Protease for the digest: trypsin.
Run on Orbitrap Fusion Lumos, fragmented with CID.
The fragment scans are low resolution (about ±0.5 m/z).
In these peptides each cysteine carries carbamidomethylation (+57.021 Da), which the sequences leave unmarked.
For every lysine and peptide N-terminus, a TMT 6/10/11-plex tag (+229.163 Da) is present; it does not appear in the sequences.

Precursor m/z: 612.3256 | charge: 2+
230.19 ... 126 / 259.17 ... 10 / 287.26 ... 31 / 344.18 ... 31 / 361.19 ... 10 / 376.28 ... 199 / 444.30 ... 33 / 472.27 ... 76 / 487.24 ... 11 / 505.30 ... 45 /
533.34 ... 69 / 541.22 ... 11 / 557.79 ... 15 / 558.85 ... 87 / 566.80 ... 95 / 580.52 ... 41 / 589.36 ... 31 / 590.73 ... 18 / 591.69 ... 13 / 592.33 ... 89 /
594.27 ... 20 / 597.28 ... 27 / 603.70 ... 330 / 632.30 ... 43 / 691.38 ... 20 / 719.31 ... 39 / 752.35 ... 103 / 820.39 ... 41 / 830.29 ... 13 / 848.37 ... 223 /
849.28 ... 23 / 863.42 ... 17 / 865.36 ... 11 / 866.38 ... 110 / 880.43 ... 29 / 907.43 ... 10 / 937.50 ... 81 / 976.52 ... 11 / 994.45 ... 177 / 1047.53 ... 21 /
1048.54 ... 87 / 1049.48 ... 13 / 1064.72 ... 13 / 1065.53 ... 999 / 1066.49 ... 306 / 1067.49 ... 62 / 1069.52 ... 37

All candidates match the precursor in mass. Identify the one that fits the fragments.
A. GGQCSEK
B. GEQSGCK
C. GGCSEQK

Which one? A, GGQCSEK. Per candidate, the matched b and y ions number 12 for A, 4 for B and 8 for C.

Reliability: secure
Fragment assignments: 259.17 is a1; 287.26 is b1; 344.18 is b2; 376.28 is y1; 444.30 is a3; 472.27 is b3; 505.30 is y2; 592.33 is y3; 603.70 is parent-H2O++; 632.30 is b4; 719.31 is b5; 752.35 is y4; 820.39 is a6; 848.37 is b6; 849.28 is b6 iso1; 880.43 is y5; 937.50 is y6